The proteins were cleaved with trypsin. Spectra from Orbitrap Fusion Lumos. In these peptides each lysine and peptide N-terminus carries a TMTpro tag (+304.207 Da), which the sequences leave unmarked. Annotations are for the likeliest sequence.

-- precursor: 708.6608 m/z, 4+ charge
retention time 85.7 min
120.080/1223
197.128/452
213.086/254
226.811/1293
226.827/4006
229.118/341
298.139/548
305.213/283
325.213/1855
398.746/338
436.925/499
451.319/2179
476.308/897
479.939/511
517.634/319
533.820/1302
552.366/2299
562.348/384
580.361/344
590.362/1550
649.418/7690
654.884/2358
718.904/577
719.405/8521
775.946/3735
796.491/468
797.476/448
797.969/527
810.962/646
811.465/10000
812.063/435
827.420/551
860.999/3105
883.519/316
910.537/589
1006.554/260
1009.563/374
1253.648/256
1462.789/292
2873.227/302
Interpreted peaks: 451.32 = y1 +K | 552.37 = y2 +T | 649.42 = y3 +P | 325.21 = y3^2 | 796.49 = y4 +F | 398.75 = y4^2 | 883.52 = y5 +S | 476.31 = b3^2 +VKD | 533.82 = b4^2 +D | 590.36 = b5^2 +L | 654.88 = b6^2 +Q[Deamidated] | 719.41 = b7^2 +E | 775.95 = b8^2 +L | 811.47 = b9^2 +A | 861.00 = b10^2 +V | 910.54 = b11^2 +V | 1009.56 = b13-H2O^2 | 229.12 = internal DL | 120.08 = imm(F) | 305.21 = whole tag
Candidate: VKDDLQ[Deamidated]ELAVVESFPTK - very strong
Error: -0.3 ppm
Backbone bonds with an ion: 14 of 16
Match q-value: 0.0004
Neutral mass: 2830.614 Da